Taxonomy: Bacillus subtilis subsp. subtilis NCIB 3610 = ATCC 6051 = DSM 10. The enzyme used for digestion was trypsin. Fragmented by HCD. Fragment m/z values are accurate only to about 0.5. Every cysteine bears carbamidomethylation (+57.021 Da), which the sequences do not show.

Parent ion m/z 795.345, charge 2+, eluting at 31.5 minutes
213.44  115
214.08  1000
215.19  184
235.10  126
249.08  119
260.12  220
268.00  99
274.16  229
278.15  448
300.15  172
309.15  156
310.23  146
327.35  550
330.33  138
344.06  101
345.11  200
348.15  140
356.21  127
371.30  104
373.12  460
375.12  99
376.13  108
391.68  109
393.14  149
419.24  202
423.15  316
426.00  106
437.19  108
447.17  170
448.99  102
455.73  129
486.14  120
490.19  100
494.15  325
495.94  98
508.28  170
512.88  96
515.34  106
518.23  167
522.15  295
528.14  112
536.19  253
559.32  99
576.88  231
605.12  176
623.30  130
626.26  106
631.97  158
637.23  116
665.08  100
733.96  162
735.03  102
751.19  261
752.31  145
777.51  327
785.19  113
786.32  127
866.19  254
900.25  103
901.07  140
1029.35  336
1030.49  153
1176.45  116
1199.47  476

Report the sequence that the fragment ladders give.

Precursor: m/z 795.345; charge: 2+; neutral mass: 1588.675 Da.

y-ion series, C-terminus onward, starting at 19.018 (water plus a proton):
y2 278.15: +259.13 = maybe C(+57.02) + V, or K/Q + M; order not shown
y3 393.14: +114.99 = D
y4 494.15: +101.01 = T
y5 623.30: +129.15 = E
y6 751.19: +127.89 = K/Q
y7 866.19: +115.00 = D
y8 1029.35: +163.16 = Y
y9 1176.45: +147.10 = possibly F, or M(+15.99)
MH+ minus the last y ion: 413.23 = an open gap

b ladder as read from the N-terminus, with a proton (1.007) as the base:
b2 214.08: +213.07 = maybe G + R, or N + V; order not shown
b3 327.35: +113.27 = L/I

b 327.35 plus y 1176.45 differs from the neutral mass plus two protons by 86.89 = S

What the steps support is {213.07}LS{147.10}YD(K/Q)ETD{259.13}; they leave the rest open. L = Leu or Ile.

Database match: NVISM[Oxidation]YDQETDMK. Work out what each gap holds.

NV accounts for the 213.07 gap (calc. 213.111).
M[Oxidation] accounts for the 147.10 gap (calc. 147.035).
MK accounts for the 259.13 gap (calc. 259.135).
The whole peptide comes to 1588.675 Da, against 1588.675 measured.

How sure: very high
Interpreted peaks: 278.15 [y2] | 393.14 [y3] | 494.15 [y4] | 623.30 [y5] | 751.19 [y6] | 866.19 [y7] | 1029.35 [y8] | 515.34 [y8^2] | 1176.45 [y9] | 214.08 [b2] | 327.35 [b3] | 260.12 [y2-H2O] | 375.12 [y3-H2O] | 605.12 [y5-H2O] | 309.15 [b3-H2O] | 376.13 [y3-NH3 or y6^2] | 786.32 [precursor-H2O^2] | 752.31 [y6+i] | 1030.49 [y8+i]